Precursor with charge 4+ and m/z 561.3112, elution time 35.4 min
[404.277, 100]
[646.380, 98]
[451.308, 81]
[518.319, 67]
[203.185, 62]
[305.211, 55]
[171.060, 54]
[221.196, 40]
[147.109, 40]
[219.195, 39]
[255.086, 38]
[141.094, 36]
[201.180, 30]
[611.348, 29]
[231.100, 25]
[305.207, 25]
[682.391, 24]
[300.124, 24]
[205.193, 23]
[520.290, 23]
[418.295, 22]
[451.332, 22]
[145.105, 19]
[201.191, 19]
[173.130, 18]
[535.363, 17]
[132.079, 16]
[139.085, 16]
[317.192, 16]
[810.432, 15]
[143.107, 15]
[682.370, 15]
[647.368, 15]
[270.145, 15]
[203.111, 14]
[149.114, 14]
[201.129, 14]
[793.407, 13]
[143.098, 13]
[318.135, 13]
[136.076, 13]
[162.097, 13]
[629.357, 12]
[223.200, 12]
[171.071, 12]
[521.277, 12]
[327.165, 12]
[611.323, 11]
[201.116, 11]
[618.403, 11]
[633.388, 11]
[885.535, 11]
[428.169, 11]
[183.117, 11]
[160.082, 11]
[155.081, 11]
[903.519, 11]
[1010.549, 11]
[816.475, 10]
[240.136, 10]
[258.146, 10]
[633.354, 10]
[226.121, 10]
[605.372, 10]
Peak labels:
y_1: 451.308
y_2: 611.348
y_3: 682.391
y_4: 810.432
y_6: 1010.549
b_1: 404.277
b_2: 518.319
b_3: 646.380
b_5: 816.475
b_6: 903.519
y_4-NH3: 793.407
b_3-NH3: 629.357
tag ion: 305.211
Candidates, best first: {"[iTRAQ8plex]-VNQIGSVTESLQAC[Carbamidomethyl]K[iTRAQ8plex]": "likely", "[iTRAQ8plex]-VNQIGSVTESIQAC[Carbamidomethyl]K[iTRAQ8plex]": "long shot"}
The I/L forms fit the peaks equally well.

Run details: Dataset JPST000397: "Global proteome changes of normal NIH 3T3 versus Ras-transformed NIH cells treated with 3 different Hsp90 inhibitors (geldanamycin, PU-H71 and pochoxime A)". Organism of origin: Mus musculus. Experimental condition: material: cultured fibroblast cells; time: 24 h treatment; medium: DMEM with 10% fetal bovine serum; mixed in run: normal NIH-3T3 and Ras-transformed NIH-3T3 cells treated with vehicle (DMSO), geldanamycin, PU-H71 or pochoxime A. Digested with trypsin. The data come from TripleTOF 5600.